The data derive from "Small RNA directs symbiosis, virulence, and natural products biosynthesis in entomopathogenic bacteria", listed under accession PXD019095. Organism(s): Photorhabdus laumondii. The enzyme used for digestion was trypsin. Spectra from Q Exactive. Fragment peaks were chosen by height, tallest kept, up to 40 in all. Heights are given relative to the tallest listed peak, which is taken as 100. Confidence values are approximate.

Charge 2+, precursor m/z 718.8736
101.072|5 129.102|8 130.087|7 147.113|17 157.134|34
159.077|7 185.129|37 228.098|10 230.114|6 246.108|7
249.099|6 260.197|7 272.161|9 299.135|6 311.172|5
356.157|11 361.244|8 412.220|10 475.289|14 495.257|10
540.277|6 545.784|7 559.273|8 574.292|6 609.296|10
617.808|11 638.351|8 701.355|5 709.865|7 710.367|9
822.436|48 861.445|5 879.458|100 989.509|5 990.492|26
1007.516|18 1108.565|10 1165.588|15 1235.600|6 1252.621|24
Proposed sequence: LASGTQGPSYNTLK (firm, 99%)
Molecular formula: C62H101N17O22
Error: +1.3 ppm
Bond coverage: 11 of 13
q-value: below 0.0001
Protein: Helix-turn-helix domain-containing protein (GPY51_01600, A0A6L9JIL2)
Protein positions: 74-87
Taxon: Photorhabdus laumondii
Observed mass: 1435.733 Da
What each peak is:
| m/z | ion |
|---|---|
| 147.11 | y(1) |
| 260.20 | y(2) |
| 361.24 | y(3) |
| 475.29 | y(4) |
| 638.35 | y(5) |
| 822.44 | y(7) |
| 879.46 | y(8) |
| 1007.52 | y(9) |
| 1108.57 | y(10) |
| 1165.59 | y(11) |
| 1252.62 | y(12) |
| 185.13 | b(2) |
| 272.16 | b(3) |
| 129.10 | y(1)-H2O |
| 130.09 | y(1)-NH3 |
| 861.45 | y(8)-H2O |
| 989.51 | y(9)-H2O |
| 990.49 | y(9)-NH3 |
| 495.26 | y(9)-H2O++ |
| 545.78 | y(10)-H2O++ |
| 574.29 | y(11)-H2O++ |
| 1235.60 | y(12)-NH3 |
| 617.81 | y(12)-H2O++ |
| 311.17 | b(4)-H2O |
| 412.22 | b(5)-H2O |
| 540.28 | b(6)-H2O |
| 157.13 | a(2) |
| 709.87 | precursor-H2O++ |
| 710.37 | precursor-NH3++ |
| 159.08 | internal AS |
| 228.10 | internal SGT-H2O |
| 230.11 | internal TQ |
| 246.11 | internal SGT |
| 101.07 | immonium Q |